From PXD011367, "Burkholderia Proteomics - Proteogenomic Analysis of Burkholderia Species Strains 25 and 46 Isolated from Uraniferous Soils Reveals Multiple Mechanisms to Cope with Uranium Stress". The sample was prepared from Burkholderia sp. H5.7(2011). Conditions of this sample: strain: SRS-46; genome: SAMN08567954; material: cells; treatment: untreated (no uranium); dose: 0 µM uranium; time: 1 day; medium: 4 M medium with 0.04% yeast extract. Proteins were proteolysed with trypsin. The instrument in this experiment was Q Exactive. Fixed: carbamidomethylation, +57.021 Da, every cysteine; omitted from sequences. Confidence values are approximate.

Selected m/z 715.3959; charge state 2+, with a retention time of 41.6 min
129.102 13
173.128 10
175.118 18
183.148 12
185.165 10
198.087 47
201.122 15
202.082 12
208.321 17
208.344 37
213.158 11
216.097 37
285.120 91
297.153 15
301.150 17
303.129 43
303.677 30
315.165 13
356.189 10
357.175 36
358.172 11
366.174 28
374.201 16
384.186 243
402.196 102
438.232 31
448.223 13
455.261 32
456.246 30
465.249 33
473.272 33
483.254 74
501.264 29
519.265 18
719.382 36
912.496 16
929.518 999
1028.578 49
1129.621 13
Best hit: VSNTVPLTVAWSR
Est. probability: 99%
Other candidates: none in contention
PTMs: none
Elemental formula: C64H104N18O19
Intensity explained: 85%
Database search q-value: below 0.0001
Neutral mass: 1428.777 Da
Labelled peaks: 173.128 = TV-CO internal, 175.118 = y1, 198.087 = NT-H2O internal, 201.122 = TV internal, 202.082 = SN internal, 216.097 = NT internal, 285.120 = SNT-H2O internal, 297.153 = NTV-H2O internal, 301.150 = b3, 303.129 = SNT internal, 315.165 = NTV internal, 374.201 = a4, 384.186 = b4-H2O, 402.196 = b4, 448.223 = y3, 473.272 = a5, 483.254 = b5-H2O, 501.264 = b5, 519.265 = y4, 719.382 = y6, 912.496 = y8-NH3, 929.518 = y8, 1028.578 = y9, 1129.621 = y10